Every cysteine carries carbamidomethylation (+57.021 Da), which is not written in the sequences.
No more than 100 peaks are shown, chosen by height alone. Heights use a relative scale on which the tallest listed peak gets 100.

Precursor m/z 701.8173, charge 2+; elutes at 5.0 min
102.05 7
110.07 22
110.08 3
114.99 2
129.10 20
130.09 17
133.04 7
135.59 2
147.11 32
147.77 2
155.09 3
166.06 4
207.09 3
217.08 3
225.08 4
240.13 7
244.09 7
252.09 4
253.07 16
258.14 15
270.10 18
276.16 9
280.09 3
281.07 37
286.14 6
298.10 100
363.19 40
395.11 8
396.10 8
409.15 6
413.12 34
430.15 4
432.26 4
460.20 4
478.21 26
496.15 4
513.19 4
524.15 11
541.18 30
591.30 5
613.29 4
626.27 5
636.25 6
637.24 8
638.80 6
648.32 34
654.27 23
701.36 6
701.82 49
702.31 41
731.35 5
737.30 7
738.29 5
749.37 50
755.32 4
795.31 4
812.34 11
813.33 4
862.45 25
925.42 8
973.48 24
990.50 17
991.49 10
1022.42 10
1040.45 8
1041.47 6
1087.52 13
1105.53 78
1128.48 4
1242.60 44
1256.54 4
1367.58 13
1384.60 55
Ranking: {"CHDQLTGLDSEK": "very strong, 99%"}
PTMs: only the fixed ones
Chemical formula: C56H91N17O23S
Calculated mass: 1401.6194 Da
Error: +0.4 ppm
Intensity explained: 76%
Bond coverage: 11 of 11
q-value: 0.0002
Residues the ladder does not order: none
Peak annotations: 147.11 y1 +K, 276.16 y2 +E, 363.19 y3 +S, 478.21 y4 +D, 591.30 y5 +L, 648.32 y6 +G, 749.37 y7 +T, 862.45 y8 +L, 990.50 y9 +Q, 1105.53 y10 +D, 1242.60 y11 +H, 298.10 b2 +CH, 413.12 b3 +D, 541.18 b4 +Q, 654.27 b5 +L, 755.32 b6 +T, 812.34 b7 +G, 925.42 b8 +L, 1040.45 b9 +D, 129.10 y1-H2O, 130.09 y1-NH3, 258.14 y2-H2O, 460.20 y4-H2O, 731.35 y7-H2O, 973.48 y9-NH3, 1087.52 y10-H2O, 613.29 y11-NH3^2+, 280.09 b2-H2O, 395.11 b3-H2O, 524.15 b4-NH3, 637.24 b5-NH3, 737.30 b6-H2O, 738.29 b6-NH3, 795.31 b7-NH3, 1022.42 b9-H2O, 133.04 a1, 270.10 a2, 626.27 a5, 701.82 parent^2+, 217.08 int SE, 244.09 int DQ, 286.14 int GLD, 102.05 E immonium, 110.07 H immonium

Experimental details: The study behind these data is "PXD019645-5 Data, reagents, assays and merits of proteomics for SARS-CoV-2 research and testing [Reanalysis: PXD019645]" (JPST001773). Digest: trypsin. Instrument: Orbitrap Fusion Lumos.